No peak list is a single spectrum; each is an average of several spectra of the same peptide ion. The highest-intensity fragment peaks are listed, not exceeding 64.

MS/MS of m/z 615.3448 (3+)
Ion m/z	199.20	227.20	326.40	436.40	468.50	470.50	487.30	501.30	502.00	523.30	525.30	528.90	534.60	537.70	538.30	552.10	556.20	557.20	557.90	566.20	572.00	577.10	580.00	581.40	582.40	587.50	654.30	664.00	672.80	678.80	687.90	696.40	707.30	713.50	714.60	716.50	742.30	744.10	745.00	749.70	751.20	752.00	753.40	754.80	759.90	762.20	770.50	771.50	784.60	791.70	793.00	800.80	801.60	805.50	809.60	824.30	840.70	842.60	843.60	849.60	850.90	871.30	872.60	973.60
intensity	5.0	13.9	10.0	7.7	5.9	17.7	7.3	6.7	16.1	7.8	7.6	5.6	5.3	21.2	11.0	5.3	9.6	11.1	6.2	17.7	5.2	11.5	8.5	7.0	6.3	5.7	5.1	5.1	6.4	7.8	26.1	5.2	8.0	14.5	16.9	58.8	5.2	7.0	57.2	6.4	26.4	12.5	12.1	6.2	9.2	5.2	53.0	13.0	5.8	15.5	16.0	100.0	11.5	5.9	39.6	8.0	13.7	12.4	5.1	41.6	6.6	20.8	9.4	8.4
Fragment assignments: y13^2 (716.50) | y7 (770.50) | b16^2 (849.60) | y15^2 (809.60) | y14-H2O^2 (751.20) | b13^2 (687.90) | y4 (470.50) | y10^2 or b11^2 (566.20) | b7 (714.60) | y9^2 (502.00) | b15^2 (793.00) | y6 (713.50) | b2 (227.20) | b16-H2O^2 (840.70) | y7 isotope (771.50) | b8 (842.60) | y7-NH3 (753.40) | b3 (326.40) | y14^2 (759.90) | b9 (973.60) | y8^2 (436.40) | b9^2 (487.30) | y5-H2O (581.40) | b10-H2O^2 (528.90) | b8 isotope (843.60) | a2 (199.20)
Call: ILVSSLTQMTGNEPLLK (confidence 0.99)
Formula: C81H142N20O26S
Calculated mass: 1843.0125 Da
Cleavages seen: 11 of 16
Protein match: ATP synthase subunit 5, mitochondrial (atp5, O74479)
Location: 93-109

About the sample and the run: The material is from Schizosaccharomyces pombe. How were the ions fragmented? By CID. MS2 resolution: low (0.5 m/z tolerance).